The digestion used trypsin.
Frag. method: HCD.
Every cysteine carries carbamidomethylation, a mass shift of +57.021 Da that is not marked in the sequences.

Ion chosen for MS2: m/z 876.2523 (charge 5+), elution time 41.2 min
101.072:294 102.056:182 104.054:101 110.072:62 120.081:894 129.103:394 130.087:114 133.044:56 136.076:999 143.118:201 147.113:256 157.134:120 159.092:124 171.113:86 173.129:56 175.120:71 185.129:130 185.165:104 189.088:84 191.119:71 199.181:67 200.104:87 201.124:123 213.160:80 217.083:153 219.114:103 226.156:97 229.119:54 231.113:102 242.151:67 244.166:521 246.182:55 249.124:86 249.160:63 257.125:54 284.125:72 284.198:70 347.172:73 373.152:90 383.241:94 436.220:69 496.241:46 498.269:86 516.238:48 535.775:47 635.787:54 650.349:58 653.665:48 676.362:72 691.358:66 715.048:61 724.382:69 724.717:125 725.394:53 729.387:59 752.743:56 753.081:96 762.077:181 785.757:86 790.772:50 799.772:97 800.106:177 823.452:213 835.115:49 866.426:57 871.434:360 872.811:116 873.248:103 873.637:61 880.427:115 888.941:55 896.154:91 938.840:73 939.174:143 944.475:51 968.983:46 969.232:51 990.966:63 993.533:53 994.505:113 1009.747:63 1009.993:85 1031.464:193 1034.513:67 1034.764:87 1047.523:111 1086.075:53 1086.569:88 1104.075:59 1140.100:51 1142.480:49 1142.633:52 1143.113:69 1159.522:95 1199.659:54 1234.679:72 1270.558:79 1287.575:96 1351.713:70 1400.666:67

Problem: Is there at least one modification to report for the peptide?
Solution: No modifications to list.

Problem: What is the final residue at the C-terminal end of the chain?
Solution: K (lysine).

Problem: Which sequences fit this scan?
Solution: SEVAHRFKDLGEENFKALVLIAFAQYLQQCPFEDHVK
Chance of being right: 99%

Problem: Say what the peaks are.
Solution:
Imm-Y	136.076
Imm-F	120.081
y1-18	129.103
y7	871.434
Imm-Q	101.072
y1	147.113
b22^3+	823.452
internal VA-28	143.118
y8	1031.464
Imm-E	102.056
b20^3+	762.077
b21^3+ isotope	800.106
b2	217.083
b25^3+ isotope	939.174
internal AL	185.129
b19^3+ isotope	724.717
internal EV-28	201.124
internal AL-28	157.134
b15^2+	880.427
y1-17	130.087
y17^2+	1047.523
internal LV-28	185.165
internal AF	219.114
b21^3+	799.772
y10	1287.575
y9	1159.522
y3	383.241
b24^3+	896.154
b19^2+ isotope	1086.569
internal AQ	200.104
internal VA	171.113
y4	498.269
a2	189.088
internal LV	213.160
y10-17	1270.558
b25^3+	938.840
internal FAQ	347.172
b22^2+	1234.679
internal AF-28	191.119
internal ALV	284.198
b19^3+	724.382
y7^2+	436.220
internal LQ	242.151
y11	1400.666
b18^3+	691.358
y16^2+	990.966
Imm-H	110.072
Imm-C(cam)	133.044
y2	246.182
y10-17^2+	635.787
internal QQ	257.125
internal EV	229.119
b19^2+	1086.075
b16^2+	944.475
y8^2+	516.238
b17^3+	653.665
b9^2+	535.775

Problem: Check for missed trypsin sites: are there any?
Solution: Missed after R6, K8 and K16; count 3.

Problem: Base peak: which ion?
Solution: mz=136.076; ion=Imm-Y; description=the immonium ion of tyrosine